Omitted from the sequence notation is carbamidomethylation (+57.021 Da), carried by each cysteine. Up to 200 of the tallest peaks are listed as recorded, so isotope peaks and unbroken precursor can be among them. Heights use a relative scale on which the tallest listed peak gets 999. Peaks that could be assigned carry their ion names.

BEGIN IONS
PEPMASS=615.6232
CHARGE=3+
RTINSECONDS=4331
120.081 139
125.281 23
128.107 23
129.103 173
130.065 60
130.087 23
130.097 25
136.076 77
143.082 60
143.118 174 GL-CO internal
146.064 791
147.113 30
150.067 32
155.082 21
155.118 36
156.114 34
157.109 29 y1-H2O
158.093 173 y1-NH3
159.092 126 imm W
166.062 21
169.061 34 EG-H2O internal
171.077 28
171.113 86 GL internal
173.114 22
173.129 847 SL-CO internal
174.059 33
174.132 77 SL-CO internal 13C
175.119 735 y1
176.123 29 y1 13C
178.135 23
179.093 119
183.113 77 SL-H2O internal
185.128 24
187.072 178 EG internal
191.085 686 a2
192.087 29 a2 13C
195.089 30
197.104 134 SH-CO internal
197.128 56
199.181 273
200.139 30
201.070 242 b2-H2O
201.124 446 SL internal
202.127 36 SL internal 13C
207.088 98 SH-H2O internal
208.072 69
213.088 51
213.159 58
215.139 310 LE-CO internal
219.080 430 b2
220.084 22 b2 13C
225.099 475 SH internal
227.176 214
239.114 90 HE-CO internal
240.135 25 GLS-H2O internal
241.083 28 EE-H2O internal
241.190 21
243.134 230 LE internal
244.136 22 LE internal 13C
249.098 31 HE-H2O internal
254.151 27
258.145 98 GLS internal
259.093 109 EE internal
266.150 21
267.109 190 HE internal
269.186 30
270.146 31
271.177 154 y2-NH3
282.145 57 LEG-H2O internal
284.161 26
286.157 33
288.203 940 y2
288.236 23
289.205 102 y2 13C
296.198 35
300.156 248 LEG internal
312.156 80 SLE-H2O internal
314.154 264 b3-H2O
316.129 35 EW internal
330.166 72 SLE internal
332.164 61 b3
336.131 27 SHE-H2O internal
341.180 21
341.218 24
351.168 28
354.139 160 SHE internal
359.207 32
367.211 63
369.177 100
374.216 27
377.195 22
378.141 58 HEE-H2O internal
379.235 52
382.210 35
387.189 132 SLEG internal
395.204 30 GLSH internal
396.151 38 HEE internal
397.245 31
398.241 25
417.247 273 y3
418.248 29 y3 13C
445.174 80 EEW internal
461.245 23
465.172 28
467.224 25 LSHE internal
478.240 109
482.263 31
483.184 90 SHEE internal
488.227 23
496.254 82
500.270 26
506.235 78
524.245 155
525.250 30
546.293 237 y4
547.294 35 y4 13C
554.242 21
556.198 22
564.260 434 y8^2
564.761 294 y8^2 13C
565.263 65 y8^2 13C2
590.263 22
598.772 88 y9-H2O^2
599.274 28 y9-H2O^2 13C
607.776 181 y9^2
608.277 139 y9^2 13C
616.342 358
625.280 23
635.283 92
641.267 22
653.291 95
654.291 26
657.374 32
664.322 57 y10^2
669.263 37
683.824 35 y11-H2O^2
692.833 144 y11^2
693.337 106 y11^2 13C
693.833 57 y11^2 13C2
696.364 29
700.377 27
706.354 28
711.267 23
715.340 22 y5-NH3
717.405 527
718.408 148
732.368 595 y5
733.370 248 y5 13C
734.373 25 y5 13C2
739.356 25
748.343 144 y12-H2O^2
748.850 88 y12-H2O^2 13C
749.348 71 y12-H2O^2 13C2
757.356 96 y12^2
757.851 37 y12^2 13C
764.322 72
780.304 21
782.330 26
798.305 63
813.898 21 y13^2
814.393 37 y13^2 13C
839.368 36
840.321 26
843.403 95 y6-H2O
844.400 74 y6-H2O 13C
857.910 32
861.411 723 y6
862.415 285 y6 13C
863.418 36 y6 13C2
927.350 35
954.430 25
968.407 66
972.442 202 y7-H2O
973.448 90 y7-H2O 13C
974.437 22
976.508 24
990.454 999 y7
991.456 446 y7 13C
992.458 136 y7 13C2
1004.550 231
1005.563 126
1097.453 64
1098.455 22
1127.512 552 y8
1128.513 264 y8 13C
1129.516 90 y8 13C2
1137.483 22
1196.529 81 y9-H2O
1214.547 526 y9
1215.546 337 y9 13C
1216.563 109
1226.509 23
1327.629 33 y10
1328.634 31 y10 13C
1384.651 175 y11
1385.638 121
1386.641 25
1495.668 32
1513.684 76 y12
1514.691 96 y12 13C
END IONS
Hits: {"MSLEGLSHEEWEELR": "99%"}
Chemical formula: C79H121N21O28S
Calculated monoisotopic mass: 1843.8411 Da
Explained intensity: 73%
Cleavages seen: 13 of 14
From protein: Serine hydroxymethyltransferase (glyA, Q73JA7)
Organism: Treponema denticola
Precursor neutral mass: 1843.848 Da

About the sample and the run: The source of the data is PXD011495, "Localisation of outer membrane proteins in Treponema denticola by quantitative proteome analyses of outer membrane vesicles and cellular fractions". Origin (species): Treponema denticola ATCC 35405. The sample: strain: ATCC 35405. The digest was prepared with trypsin. Acquisition details: instrument Q Exactive, fragmentation HCD.